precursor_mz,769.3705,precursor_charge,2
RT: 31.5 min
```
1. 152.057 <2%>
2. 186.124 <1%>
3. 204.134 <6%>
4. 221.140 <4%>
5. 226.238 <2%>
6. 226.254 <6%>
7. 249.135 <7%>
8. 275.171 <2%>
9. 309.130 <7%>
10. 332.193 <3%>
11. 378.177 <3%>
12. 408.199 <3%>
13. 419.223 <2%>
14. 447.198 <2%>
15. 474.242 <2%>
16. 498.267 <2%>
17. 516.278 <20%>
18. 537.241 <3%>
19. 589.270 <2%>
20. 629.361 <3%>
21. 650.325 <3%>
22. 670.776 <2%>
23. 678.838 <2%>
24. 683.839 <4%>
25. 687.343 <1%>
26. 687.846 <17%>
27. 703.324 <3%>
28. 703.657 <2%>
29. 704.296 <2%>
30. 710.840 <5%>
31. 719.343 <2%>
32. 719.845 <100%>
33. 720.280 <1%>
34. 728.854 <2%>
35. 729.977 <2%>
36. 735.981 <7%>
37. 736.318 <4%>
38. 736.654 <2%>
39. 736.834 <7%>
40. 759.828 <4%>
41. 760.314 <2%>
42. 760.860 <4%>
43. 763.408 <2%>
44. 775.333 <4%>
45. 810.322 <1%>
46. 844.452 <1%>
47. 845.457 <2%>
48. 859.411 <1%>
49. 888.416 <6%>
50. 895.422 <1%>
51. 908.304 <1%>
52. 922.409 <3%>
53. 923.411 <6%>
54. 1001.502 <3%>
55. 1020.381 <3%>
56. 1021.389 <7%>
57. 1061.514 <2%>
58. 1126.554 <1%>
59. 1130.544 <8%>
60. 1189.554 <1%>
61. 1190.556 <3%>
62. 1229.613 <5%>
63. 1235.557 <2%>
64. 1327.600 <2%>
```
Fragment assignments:
474.242 y4
589.270 y5
704.296 y6
775.333 y7
888.416 y8
1001.502 y9
1130.544 y10
1229.613 y11
683.839 y12++
309.130 b3
408.199 b4
537.241 b5
650.325 b6
763.408 b7
760.860 parent-NH3++
Peptide call: NGHVEIIAN(+0.98)DQGNR
P(correct): 98%
Elemental formula: C62H100N22O24
Precursor mass error: -1.1 ppm
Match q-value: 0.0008

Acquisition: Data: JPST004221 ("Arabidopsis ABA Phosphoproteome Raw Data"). The sample was taken from Arabidopsis thaliana. Phosphopeptides enriched by HAMMOC (hydroxy acid-modified metal oxide chromatography); label-free quantification by data-dependent acquisition on a Q Exactive. Experimental condition: strain: Col-0; genotype: wild type; material: root; treatment: abscisic acid (ABA); dose: 50 µM; time: 0 min; extract: phosphopeptide enrichment (HAMMOC). Proteolysis: trypsin. Note that the data were acquired on Q Exactive with HCD fragmentation.